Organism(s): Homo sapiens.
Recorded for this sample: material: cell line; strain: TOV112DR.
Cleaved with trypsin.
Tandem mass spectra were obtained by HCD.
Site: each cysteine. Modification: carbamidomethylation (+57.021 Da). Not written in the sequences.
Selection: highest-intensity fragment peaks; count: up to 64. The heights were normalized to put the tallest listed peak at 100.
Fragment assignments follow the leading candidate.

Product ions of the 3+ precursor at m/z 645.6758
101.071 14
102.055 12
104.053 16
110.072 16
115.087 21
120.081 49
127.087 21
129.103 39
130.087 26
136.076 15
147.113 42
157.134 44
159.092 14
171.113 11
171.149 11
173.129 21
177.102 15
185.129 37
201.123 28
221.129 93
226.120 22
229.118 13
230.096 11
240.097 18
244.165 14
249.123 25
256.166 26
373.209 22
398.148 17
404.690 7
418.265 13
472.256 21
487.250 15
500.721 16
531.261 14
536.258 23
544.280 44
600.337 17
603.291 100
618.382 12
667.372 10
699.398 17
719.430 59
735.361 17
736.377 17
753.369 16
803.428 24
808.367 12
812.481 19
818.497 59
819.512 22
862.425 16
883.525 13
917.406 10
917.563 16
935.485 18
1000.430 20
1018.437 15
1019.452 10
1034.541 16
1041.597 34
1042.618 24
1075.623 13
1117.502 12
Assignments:
147.113 y1
418.265 y4
618.382 y6
719.430 y7
818.497 y8
917.563 y9
1075.623 y11
472.256 b4
603.291 b5
917.406 b8
1018.437 b9
1117.502 b10
129.103 y1-H2O
130.087 y1-NH3
201.123 y4-NH3(2+)
1000.430 b9-H2O
500.721 b9-H2O(2+)
373.209 internal TVTA
104.053 M immonium
Leading candidate: DRTVMPCGTVVTTVTAVK, probability 0.99
PTMs: only the fixed ones
Formula: C81H143N23O27S2
Calculated monoisotopic mass: 1933.9965 Da
Precursor mass error: +4.7 ppm
Intensity explained: 36%
From protein: C2 domain-containing protein 2 (C2CD2, Q9Y426)
Order not fixed by the main ion series: D1-V4, P6-C7, T13-V14, T15-V17